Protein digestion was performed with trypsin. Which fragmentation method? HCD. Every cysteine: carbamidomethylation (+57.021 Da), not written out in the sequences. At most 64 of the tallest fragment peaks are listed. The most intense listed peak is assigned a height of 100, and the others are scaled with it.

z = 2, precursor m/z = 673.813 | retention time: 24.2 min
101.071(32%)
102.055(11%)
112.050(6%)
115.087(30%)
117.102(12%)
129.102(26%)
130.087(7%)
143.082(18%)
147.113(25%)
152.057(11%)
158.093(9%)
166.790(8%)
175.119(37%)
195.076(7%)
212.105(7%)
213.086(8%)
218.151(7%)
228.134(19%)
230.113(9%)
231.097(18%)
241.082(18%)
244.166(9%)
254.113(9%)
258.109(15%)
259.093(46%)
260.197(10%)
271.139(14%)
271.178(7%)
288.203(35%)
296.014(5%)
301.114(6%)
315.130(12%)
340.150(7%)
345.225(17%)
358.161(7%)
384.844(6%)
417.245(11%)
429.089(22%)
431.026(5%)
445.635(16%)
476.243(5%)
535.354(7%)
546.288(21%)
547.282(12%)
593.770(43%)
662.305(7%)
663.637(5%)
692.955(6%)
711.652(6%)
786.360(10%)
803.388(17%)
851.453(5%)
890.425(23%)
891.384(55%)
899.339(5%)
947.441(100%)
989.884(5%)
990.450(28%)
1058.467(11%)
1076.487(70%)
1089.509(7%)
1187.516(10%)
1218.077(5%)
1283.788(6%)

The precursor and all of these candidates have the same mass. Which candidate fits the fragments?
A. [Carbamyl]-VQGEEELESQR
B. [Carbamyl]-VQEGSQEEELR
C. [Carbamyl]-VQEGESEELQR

Answer: B
Number of matched b and y ions: 5 for A, 10 for B and 6 for C.

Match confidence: 99%
Ions assigned: 101.071 immonium Q, 102.055 immonium E, 115.087 a1, 143.082 b1, 158.093 y1-NH3, 175.119 y1, 230.113 QE-CO internal, 231.097 EE-CO internal, 241.082 EE-H2O internal, 254.113 b2-NH3, 258.109 QE internal, 259.093 EE internal, 271.139 b2, 271.178 y2-NH3, 288.203 y2, 315.130 QEG internal, 417.245 y3, 546.288 y4, 593.770 y10-H2O++, 786.360 y6-NH3, 803.388 y6, 890.425 y7, 947.441 y8, 1058.467 y9-H2O, 1076.487 y9, 1187.516 y10-NH3